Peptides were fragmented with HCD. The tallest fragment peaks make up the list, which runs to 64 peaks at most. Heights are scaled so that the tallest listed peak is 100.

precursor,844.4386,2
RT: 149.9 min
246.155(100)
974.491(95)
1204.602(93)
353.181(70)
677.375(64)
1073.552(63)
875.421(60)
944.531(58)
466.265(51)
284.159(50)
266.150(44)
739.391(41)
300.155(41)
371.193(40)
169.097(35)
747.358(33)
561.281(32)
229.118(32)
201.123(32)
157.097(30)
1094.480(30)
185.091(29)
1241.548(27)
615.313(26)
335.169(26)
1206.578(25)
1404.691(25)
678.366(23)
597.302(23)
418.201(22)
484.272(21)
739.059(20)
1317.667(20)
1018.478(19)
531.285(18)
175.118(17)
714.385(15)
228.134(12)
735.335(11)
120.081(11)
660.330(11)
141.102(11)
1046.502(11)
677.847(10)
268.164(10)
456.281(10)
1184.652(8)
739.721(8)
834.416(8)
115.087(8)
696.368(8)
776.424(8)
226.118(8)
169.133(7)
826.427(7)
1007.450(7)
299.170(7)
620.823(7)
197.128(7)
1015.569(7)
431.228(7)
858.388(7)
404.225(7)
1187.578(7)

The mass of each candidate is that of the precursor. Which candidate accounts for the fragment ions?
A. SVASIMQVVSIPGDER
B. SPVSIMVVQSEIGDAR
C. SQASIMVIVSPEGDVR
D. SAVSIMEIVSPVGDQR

Option B: SPVSIMVVQSEIGDAR.

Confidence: 0.99
Fragment assignments: 157.097 -> a2, 169.133 -> internal-PV-CO, 175.118 -> y1, 185.091 -> b2, 197.128 -> internal-PV, 201.123 -> internal-SI, 228.134 -> internal-VQ, 246.155 -> y2, 266.150 -> b3-H2O, 284.159 -> b3, 300.155 -> internal-EIG, 353.181 -> b4-H2O, 371.193 -> b4, 418.201 -> y4, 431.228 -> internal-VSIM, 456.281 -> a5, 466.265 -> b5-H2O, 484.272 -> b5, 531.285 -> y5, 597.302 -> b6-H2O, 615.313 -> b6, 660.330 -> y6, 696.368 -> b7-H2O, 714.385 -> b7, 747.358 -> y7, 858.388 -> y8-NH3, 875.421 -> y8, 974.491 -> y9, 1073.552 -> y10, 1187.578 -> y11-NH3, 1204.602 -> y11, 1317.667 -> y12, 1404.691 -> y13